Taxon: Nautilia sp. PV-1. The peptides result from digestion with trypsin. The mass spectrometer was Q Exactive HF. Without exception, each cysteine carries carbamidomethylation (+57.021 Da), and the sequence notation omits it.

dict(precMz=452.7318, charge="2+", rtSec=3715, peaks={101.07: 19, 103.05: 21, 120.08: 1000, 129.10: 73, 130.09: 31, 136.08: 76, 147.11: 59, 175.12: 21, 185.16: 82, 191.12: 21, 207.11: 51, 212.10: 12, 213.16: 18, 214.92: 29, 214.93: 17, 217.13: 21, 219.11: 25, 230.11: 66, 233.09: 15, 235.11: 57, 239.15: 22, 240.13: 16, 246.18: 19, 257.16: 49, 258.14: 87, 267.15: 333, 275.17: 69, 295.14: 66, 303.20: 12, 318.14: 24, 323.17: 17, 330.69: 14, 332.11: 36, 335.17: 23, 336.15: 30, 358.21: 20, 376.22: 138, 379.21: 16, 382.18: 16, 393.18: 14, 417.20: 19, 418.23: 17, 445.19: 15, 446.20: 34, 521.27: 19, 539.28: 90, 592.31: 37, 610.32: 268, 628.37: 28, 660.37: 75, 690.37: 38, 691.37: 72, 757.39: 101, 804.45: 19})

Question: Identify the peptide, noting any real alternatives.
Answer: FFAYTQK - very high

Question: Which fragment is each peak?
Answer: {"imm(Q)": 101.07, "imm(F)": 120.08, "y1-H2O": 129.10, "y1-NH3": 130.09, "imm(Y)": 136.08, "y1": 147.11, "internal-FA-CO": 191.12, "internal-AY-CO": 207.11, "internal-TQ-H2O": 212.10, "internal-FA": 219.11, "internal-TQ": 230.11, "internal-AY": 235.11, "y2-H2O": 257.16, "y2-NH3": 258.14, "a2": 267.15, "y2": 275.17, "b2": 295.14, "internal-AYT-H2O": 318.14, "internal-AYT": 336.15, "y3-H2O": 358.21, "y3": 376.22, "internal-FAY": 382.18, "internal-YTQ": 393.18, "y4-H2O": 521.27, "y4": 539.28, "y5-H2O": 592.31, "y5": 610.32, "y6": 757.39}

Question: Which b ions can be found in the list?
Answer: b2.

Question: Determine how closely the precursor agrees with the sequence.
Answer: The mass error is 0.0 ppm, as the calculated m/z is 452.7318.